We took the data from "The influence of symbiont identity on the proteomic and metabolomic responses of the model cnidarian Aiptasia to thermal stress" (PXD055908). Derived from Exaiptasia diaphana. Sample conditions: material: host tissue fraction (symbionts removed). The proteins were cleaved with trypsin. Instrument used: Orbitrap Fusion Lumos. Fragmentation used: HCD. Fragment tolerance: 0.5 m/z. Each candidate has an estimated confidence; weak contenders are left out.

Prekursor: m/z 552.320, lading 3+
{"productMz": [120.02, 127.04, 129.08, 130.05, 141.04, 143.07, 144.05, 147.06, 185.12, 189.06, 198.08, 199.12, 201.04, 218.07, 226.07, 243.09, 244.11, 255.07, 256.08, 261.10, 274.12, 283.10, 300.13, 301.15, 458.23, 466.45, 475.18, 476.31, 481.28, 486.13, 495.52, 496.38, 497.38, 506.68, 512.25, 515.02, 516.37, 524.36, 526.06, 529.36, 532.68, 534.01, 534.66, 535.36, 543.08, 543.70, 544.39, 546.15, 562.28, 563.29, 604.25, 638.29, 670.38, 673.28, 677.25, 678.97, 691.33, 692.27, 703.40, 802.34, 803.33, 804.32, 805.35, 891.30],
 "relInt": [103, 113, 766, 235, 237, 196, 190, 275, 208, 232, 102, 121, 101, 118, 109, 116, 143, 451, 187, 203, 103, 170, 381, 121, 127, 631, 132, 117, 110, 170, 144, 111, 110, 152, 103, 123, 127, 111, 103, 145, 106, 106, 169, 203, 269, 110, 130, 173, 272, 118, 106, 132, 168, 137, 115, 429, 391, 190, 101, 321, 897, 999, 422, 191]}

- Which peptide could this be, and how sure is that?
  GLKPVENITVKEEAK, 99%

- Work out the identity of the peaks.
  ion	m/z
y1-H2O	129.08
a2	143.07
y1	147.06
y2	218.07
y4-H2O	458.23
y9^2	516.37
y5	604.25
y12^2	678.97
y6	703.40
y7	804.32
y7 M+1	805.35

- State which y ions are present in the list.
  y1, y2, y5, y6, y7, y9 and y12.

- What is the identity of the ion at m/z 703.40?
  It is y6 at m/z 703.40: the last 6 residues (VKEEAK), charge 1+.